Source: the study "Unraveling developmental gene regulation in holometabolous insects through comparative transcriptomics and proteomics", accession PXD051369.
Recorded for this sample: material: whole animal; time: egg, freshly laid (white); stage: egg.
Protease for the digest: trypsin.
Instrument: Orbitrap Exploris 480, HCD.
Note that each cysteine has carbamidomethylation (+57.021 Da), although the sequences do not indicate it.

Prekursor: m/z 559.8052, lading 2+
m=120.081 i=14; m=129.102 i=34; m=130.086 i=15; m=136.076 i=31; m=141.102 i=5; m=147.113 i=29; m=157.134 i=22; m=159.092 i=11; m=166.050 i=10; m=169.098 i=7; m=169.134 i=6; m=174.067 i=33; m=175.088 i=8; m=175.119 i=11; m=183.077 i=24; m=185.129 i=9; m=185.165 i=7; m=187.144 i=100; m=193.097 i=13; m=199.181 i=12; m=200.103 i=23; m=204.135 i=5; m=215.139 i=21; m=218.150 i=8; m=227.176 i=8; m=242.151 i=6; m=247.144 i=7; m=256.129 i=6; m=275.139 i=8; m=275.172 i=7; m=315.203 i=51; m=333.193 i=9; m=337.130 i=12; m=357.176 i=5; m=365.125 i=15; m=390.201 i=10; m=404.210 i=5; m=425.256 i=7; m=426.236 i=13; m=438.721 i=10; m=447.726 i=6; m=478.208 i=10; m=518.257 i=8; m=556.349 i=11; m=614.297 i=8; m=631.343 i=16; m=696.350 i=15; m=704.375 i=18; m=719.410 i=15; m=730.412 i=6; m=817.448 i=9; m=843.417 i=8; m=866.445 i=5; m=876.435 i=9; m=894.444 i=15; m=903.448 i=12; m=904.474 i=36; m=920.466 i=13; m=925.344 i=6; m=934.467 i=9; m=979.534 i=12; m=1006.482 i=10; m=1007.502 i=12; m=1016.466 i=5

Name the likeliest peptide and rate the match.
TLSSVLQDAGK - firm, 99%

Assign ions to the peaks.
147.113 (y1) | 204.135 (y2) | 275.172 (y3) | 390.201 (y4) | 518.257 (y5) | 631.343 (y6) | 730.412 (y7) | 817.448 (y8) | 904.474 (y9) | 215.139 (b2) | 129.102 (y1-H2O) | 130.086 (y1-NH3) | 187.144 (a2) | 357.176 (int LQD)

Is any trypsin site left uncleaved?
None present.